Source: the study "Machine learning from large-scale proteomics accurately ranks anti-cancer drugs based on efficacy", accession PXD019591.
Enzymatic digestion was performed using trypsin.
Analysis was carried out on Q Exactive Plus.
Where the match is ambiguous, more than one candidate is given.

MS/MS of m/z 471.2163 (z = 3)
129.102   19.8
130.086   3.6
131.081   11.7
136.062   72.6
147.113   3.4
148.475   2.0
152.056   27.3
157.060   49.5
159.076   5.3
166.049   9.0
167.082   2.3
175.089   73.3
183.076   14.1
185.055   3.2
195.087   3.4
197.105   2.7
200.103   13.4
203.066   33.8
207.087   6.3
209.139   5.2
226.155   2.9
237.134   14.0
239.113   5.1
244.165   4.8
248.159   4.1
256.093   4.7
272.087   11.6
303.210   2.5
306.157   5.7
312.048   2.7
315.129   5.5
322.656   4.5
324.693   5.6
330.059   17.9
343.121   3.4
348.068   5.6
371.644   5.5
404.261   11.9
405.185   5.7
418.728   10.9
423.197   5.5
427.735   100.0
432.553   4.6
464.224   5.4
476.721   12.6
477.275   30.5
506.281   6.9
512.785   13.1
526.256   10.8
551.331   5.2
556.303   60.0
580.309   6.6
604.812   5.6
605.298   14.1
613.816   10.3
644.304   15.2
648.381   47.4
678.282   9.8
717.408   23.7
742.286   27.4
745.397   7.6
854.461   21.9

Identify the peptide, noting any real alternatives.
SDSAVHS(ph)PFTKR (prob. 0.99)

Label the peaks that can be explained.
| m/z | ion |
|---|---|
| 427.735 | y_7-H3PO4^2 |
| 556.303 | y_10-H3PO4^2 |
| 648.381 | y_5 |
| 203.066 | b_2 |
| 477.275 | y_8-H3PO4^2 |
| 717.408 | y_6-H3PO4 |
| 854.461 | y_7-H3PO4 |
| 605.298 | y_10^2 |
| 237.134 | internal VH |
| 512.785 | y_9-H3PO4^2 |
| 476.721 | y_7^2 |
| 404.261 | y_3 |
| 131.081 | internal SA-CO |
| 272.087 | b_3-H2O |
| 526.256 | y_8^2 |
| 613.816 | y_11-H3PO4^2 |
| 324.693 | y_5^2 |
| 159.076 | internal SA |
| 209.139 | internal VH-CO |
| 551.331 | y_4 |
| 343.121 | b_4-H2O |
| 185.055 | b_2-H2O |
| 303.210 | y_2 |

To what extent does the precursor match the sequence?
Calculated m/z 471.2170 implies an error of -1.6 ppm.

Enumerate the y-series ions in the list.
y2, y3, y4, y5, y7, y8 and y10.

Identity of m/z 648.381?
The peak at m/z 648.381 is y_5: the last 5 residues (PFTKR), charge 1+.